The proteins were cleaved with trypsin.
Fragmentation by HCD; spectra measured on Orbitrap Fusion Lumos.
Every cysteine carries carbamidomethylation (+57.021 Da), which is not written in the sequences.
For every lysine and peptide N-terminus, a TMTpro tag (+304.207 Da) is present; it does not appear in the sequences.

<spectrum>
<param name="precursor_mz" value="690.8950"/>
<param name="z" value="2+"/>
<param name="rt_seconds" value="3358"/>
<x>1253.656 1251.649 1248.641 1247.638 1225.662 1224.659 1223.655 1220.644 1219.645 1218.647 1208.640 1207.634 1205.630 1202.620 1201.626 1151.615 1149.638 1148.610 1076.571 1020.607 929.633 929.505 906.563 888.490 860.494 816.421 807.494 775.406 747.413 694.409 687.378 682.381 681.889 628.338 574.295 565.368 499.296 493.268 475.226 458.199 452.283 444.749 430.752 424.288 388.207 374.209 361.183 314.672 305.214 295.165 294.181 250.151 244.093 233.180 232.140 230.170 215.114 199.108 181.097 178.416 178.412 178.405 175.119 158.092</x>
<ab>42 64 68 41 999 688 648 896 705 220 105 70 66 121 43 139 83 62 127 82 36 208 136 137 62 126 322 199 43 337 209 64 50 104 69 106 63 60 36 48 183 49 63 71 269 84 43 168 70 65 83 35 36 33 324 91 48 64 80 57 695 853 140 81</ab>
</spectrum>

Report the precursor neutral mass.
It comes to 1379.775 Da, via (m/z − 1.00728) × 2.

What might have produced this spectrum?
FIELVNEGR, high, 99%

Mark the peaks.
694.409 -> b3; 232.140 -> y2; 807.494 -> b4; 687.378 -> y6; 929.505 -> y8; 452.283 -> b1; 175.119 -> y1; 906.563 -> b5; 816.421 -> y7; 565.368 -> b2; 1149.638 -> b7; 1020.607 -> b6; 158.092 -> y1-NH3; 424.288 -> a1; 305.214 -> whole tag; 574.295 -> y5; 682.381 -> prec-NH3++; 681.889 -> prec-H2O++; 458.199 -> y4-NH3; 215.114 -> y2-NH3; 361.183 -> y3; 475.226 -> y4